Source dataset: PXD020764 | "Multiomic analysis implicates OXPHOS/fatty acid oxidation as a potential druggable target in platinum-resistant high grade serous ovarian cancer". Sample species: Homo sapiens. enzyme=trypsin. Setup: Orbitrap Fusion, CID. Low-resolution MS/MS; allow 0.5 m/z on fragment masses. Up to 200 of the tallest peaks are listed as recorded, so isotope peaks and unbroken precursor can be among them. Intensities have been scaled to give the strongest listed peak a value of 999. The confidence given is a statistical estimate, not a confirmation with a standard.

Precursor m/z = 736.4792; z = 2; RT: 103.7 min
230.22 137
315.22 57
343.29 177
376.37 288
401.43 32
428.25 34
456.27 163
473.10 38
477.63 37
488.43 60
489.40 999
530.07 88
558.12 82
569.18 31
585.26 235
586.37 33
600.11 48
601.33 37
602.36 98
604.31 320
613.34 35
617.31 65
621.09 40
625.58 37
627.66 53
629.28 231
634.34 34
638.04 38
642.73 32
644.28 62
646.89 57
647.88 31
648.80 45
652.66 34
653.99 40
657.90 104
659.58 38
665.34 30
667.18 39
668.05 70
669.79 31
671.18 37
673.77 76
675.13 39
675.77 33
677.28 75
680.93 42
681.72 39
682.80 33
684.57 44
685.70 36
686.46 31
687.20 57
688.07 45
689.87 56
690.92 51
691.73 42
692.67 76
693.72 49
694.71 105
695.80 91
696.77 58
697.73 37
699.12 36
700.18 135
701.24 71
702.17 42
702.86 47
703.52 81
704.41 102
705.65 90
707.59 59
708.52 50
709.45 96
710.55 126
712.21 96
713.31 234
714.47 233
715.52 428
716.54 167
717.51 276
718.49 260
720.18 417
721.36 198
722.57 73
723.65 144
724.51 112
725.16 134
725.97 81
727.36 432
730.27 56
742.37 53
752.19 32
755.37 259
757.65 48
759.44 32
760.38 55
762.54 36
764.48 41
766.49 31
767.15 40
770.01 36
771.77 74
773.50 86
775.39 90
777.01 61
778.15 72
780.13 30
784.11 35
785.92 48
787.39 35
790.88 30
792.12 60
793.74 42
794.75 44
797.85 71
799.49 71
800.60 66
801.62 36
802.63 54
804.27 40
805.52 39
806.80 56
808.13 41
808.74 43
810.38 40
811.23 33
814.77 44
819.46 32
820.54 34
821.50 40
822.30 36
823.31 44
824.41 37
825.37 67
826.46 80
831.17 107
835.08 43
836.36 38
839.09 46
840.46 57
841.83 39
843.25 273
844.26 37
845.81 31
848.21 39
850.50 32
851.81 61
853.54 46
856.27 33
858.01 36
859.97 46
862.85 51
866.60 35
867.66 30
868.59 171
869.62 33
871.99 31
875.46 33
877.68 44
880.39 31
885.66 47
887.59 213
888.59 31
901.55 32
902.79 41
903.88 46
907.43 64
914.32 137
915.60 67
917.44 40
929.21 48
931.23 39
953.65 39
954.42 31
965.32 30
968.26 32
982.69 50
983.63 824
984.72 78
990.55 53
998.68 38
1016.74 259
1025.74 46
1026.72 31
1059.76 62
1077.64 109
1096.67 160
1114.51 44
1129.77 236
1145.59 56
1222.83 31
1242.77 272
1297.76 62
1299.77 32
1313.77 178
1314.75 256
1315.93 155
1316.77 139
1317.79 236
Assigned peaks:
376.37 → y1
489.40 → y2
604.31 → y3
717.51 → y4
887.59 → y5
1016.74 → y6
1129.77 → y7
343.29 → b1
456.27 → b2
585.26 → b3
868.59 → b5
983.63 → b6
1096.67 → b7
998.68 → y6-H2O
727.36 → parent-H2O++
888.59 → y5 iso1
984.72 → b6 iso1
Candidate sequences:
* [+229.1629]-LIEK[+42.0106]LDIK[+229.1629] (prob. 99%)
Modifications: a TMT 6/10/11-plex tag on the N-terminus, acetylation on K4 and a TMT 6/10/11-plex tag on K8
Elemental formula: C63[13C]8H124N12[15N]2O18
Monoisotopic mass: 1470.9427 Da
Mass error: +0.8 ppm
Intensity explained: 28%
Bonds covered: 7 of 7
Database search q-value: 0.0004
Organism: Homo sapiens
Precursor neutral mass: 1470.944 Da